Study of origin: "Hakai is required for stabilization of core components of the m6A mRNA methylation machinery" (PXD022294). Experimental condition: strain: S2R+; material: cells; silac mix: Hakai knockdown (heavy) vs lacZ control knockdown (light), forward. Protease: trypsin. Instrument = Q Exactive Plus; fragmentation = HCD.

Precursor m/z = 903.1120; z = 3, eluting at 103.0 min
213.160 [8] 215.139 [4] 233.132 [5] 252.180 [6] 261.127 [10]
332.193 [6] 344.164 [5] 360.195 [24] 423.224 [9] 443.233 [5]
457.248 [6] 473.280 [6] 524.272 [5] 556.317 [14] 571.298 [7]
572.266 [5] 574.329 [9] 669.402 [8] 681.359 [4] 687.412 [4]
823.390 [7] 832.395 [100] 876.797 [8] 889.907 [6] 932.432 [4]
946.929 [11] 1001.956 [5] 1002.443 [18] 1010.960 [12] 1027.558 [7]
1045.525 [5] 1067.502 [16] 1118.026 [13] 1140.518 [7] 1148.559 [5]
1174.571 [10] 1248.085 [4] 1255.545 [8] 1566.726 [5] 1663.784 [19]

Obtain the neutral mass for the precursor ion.
It comes to 2706.314 Da, via (m/z − 1.00728) × 3.

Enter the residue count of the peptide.
Residue count: 24.

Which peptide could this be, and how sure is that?
* VLM(ox)LTLQNDPPTLDTGADDKDQYK: 99%

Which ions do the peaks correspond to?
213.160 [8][b2] 215.139 [4][int. LT] 233.132 [5][int. LM(ox)-CO] 252.180 [6][unassigned] 261.127 [10][int. LM(ox)]
332.193 [6][unassigned] 344.164 [5][unassigned] 360.195 [24][b3] 423.224 [9][unassigned] 443.233 [5][unassigned]
457.248 [6][unassigned] 473.280 [6][b4] 524.272 [5][int. PPTLD] 556.317 [14][b5-H2O] 571.298 [7][unassigned]
572.266 [5][unassigned] 574.329 [9][b5] 669.402 [8][b6-H2O] 681.359 [4][y5] 687.412 [4][b6]
823.390 [7][y15-H2O^2] 832.395 [100][y15^2] 876.797 [8][unassigned] 889.907 [6][y16^2] 932.432 [4][unassigned]
946.929 [11][y17^2] 1001.956 [5][y18-H2O^2] 1002.443 [18][y18-NH3^2] 1010.960 [12][y18^2] 1027.558 [7][unassigned]
1045.525 [5][unassigned] 1067.502 [16][y19^2] 1118.026 [13][y20^2] 1140.518 [7][y10] 1148.559 [5][unassigned]
1174.571 [10][y21^2] 1248.085 [4][y22^2] 1255.545 [8][y11] 1566.726 [5][y14] 1663.784 [19][y15]

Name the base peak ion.
mz=832.395; ion=y15^2; description=the last 15 residues (PPTLDTGADDKDQYK), charge 2+

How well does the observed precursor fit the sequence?
The error is +3.1 ppm relative to the theoretical m/z of 903.1092.

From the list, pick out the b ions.
b2, b3, b4, b5 and b6.

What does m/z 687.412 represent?
m/z 687.412 is assigned as b6, that is, the first 6 residues (VLMLTL), charge 1+.